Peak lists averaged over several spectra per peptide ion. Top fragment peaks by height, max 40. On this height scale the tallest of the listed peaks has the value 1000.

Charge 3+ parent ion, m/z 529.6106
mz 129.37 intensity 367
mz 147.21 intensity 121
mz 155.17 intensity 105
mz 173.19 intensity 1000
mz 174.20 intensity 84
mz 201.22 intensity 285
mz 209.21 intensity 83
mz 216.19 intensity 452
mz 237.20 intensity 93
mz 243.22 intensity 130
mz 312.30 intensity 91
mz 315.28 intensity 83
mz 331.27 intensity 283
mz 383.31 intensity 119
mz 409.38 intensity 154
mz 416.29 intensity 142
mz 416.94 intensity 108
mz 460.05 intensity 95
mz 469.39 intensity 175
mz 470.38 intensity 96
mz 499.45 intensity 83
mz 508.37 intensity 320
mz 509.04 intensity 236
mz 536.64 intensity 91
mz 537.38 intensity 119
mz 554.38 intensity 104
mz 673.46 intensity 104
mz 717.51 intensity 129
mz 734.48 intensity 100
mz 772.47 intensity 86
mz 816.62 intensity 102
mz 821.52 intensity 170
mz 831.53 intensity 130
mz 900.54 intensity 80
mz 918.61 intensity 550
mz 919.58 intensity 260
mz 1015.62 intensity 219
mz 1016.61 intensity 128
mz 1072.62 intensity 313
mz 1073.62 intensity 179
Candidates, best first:
- TVTNVGPPSSTYHVK (near certain)
Bond coverage: 9 of 14
Peak identities:
| m/z | ion |
|---|---|
| 147.21 | y(1)+ |
| 383.31 | y(3)+ |
| 734.48 | y(6)+ |
| 821.52 | y(7)+ |
| 918.61 | y(8)+ |
| 460.05 | y(8)++ |
| 1015.62 | y(9)+ |
| 508.37 | y(9)++ |
| 1072.62 | y(10)+ |
| 201.22 | b(2)+ |
| 416.29 | b(4)+ |
| 717.51 | y(6)-NH3+ |
| 900.54 | y(8)-H2O+ |
| 499.45 | y(9)-H2O++ |
| 554.38 | b(6)-H2O+ |
| 173.19 | a(2)+ |
| 919.58 | y(8)+ isotope |
| 1016.61 | y(9)+ isotope |
| 1073.62 | y(10)+ isotope |

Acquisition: Organism: Zea mays. The spectra were recorded with HCD fragmentation. Fragments were measured at unit resolution, so match them within 0.5 m/z.